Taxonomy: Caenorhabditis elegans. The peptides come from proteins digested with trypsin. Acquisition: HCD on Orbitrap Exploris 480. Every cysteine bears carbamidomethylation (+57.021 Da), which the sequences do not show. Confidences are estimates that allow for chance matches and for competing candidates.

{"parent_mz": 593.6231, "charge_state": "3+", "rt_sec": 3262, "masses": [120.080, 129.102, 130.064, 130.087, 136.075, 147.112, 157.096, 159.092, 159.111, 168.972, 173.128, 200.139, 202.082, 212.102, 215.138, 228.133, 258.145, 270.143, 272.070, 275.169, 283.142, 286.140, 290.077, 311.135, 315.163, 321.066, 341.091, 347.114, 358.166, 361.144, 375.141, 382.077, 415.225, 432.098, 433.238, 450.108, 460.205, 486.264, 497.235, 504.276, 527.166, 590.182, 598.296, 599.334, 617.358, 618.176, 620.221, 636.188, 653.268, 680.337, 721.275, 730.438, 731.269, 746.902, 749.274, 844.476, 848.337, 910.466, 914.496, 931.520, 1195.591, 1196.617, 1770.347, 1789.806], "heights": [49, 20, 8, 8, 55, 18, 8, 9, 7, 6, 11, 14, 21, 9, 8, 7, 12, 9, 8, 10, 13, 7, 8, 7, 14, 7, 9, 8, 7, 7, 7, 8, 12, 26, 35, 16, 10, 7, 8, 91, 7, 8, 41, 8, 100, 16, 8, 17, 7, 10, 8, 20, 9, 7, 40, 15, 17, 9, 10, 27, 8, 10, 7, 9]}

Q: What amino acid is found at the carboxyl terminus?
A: Lysine (K)

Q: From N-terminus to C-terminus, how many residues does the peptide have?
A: It has 15 residues.

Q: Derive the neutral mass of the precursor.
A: 1777.847 Da, calculated as (m/z − 1.00728) × 3.

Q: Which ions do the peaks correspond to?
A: {"y1-H2O": 129.102, "y1-NH3": 130.087, "y1": 147.112, "imm(W)": 159.092, "NI-CO internal": 200.139, "SN internal": 202.082, "NI internal": 228.133, "y2-NH3": 258.145, "b2-H2O": 272.070, "y2": 275.169, "b2": 290.077, "SNI internal": 315.163, "CC internal": 321.066, "CW internal": 347.114, "y4-H2O": 415.225, "b3-H2O": 432.098, "y4": 433.238, "b3": 450.108, "y5-H2O": 486.264, "y5": 504.276, "y6": 617.358, "b4-H2O": 618.176, "b4": 636.188, "a5": 721.275, "y7": 730.438, "b5": 749.274, "y8": 844.476, "b6": 848.337, "y9-NH3": 914.496, "y9": 931.520}

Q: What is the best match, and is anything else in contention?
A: ECCWLVSNIIAGTQK
Estimated confidence: 0.99
Other candidates: -

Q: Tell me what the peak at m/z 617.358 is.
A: At m/z 617.358: y6, corresponding to the last 6 residues (IAGTQK), charge 1+.

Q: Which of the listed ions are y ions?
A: y1, y2, y4, y5, y6, y7, y8 and y9.

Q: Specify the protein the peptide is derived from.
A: Importin subunit alpha-2 (ima-2, P91276), residues 364 to 378.